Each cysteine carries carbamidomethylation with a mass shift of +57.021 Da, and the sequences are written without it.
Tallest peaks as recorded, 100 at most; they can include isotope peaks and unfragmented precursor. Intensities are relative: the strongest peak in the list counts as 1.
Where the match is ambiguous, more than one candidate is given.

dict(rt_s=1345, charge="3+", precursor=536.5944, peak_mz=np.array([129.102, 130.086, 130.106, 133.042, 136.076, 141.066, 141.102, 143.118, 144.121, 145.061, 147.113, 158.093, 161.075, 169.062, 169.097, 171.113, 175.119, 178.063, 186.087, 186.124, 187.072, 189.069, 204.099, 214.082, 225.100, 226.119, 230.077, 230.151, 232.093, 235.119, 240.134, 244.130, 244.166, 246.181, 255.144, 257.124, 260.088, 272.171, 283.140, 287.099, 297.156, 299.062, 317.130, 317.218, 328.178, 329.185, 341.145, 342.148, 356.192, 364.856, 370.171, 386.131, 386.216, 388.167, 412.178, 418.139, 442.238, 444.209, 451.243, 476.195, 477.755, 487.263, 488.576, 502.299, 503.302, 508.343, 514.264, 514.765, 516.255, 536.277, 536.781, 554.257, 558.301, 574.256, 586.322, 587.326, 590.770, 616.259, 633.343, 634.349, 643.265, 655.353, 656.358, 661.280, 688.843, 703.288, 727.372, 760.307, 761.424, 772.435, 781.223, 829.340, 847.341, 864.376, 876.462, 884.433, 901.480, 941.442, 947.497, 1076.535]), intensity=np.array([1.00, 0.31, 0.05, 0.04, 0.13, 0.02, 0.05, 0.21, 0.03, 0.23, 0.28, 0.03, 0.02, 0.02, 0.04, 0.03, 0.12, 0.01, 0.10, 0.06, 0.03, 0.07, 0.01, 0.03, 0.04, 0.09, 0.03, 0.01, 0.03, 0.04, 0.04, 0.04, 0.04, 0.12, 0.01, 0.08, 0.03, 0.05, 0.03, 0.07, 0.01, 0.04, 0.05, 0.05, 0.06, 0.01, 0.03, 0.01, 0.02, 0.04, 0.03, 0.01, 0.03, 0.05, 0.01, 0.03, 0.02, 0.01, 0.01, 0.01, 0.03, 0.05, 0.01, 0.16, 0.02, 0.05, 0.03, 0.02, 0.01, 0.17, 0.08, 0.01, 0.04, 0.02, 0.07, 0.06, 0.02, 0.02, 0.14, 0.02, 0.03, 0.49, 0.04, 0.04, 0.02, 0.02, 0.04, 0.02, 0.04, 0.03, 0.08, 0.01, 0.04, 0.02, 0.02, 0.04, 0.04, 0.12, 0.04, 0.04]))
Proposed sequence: SGSGDKEADKMGQAVK (0.99)
Modifications: none
Molecular formula: C64H110N20O26S
Calculated mass: 1606.7621 Da
Intensity explained: 46%
Bond coverage: 11 of 15
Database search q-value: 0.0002
Fragment assignments:
129.102	y1-H2O
130.086	y1-NH3
130.106	y1-H2O M+1
145.061	b2
147.113	y1
204.099	a3
214.082	b3-H2O
232.093	b3
246.181	y2
257.124	internal GQA
260.088	internal SGD
317.130	internal MGQ
317.218	y3
356.192	internal GQAV
386.131	b5-H2O
388.167	internal MGQA
444.209	internal DKEA
488.576	y14³⁺
502.299	y5
503.302	y5 M+1
633.343	y6
634.349	y6 M+1
643.265	b7-H2O
661.280	b7
688.843	y13²⁺
829.340	b9-H2O
847.341	b9
876.462	y8
947.497	y9
1076.535	y10
Another precursor seems to contribute: MGGGDPATNPR [z=2] - y1 175.119, b2 189.069, y2 272.171, y3 386.216, b5 418.139, y4 487.263, y5 558.301, y6 655.353, y10 941.442

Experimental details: Protein cleavage by trypsin. Spectra were acquired on Q Exactive.